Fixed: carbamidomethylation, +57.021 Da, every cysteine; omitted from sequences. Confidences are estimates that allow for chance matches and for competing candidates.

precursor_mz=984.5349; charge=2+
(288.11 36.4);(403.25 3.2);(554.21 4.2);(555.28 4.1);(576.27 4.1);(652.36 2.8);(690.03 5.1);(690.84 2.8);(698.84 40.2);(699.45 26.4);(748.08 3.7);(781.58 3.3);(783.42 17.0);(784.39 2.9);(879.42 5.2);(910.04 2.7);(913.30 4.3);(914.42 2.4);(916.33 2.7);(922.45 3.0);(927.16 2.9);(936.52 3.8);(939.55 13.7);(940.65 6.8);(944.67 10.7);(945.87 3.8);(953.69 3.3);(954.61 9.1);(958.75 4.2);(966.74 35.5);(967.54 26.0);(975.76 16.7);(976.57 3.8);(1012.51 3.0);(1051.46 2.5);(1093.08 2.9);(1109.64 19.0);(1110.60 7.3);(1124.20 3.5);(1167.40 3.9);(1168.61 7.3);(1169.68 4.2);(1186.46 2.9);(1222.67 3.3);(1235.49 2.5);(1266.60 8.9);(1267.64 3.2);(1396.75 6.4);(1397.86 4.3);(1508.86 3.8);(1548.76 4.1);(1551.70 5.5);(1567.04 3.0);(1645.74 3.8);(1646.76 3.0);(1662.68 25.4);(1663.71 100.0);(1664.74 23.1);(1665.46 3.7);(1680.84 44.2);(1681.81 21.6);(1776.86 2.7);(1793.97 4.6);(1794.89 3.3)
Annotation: y2+ (288.11); y3+ (403.25); b6-H2O+ (554.21); y12++ (698.84); y7+ (783.42); y7+ iso1 (784.39); y8-NH3+ (922.45); y8+ (939.55); y8+ iso1 (940.65); prec-H2O++ (975.76); b10-NH3+ (1012.51); y9-NH3+ (1051.46); b11-NH3+ (1168.61); y11-NH3+ (1266.60); y11-NH3+ iso1 (1267.64); y12+ (1396.75); y12+ iso1 (1397.86); b15-NH3+ (1548.76); y14-NH3+ (1551.70); b16-H2O+ (1662.68); b16-NH3+ (1663.71); b16-NH3+ iso1 (1664.74); b16+ (1680.84); b16+ iso1 (1681.81); b17-NH3+ (1776.86); b17+ (1793.97); b17+ iso1 (1794.89)
Likeliest peptide: QATVGDINTERPGLLDLR, good
Mods: none
Calculated monoisotopic mass: 1967.0436 Da
Matched intensity: 63%
Cleavages seen: 6 of 17
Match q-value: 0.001
Neutral mass: 1967.055 Da
Stretches of unproven order: Q1-D6, I7-E10, P12-L15

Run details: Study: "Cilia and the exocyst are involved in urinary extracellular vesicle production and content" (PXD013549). Species sampled: Canis lupus familiaris. Sample details: strain: MDCK; material: extracellular vesicles from conditioned medium; medium: MEM with 5% exosome-depleted FBS; extract: ultracentrifugation pellet, tryptic digest. The peptides come from proteins digested with trypsin. Instrument used: LTQ Orbitrap Elite. Fragment m/z values are accurate only to about 0.5.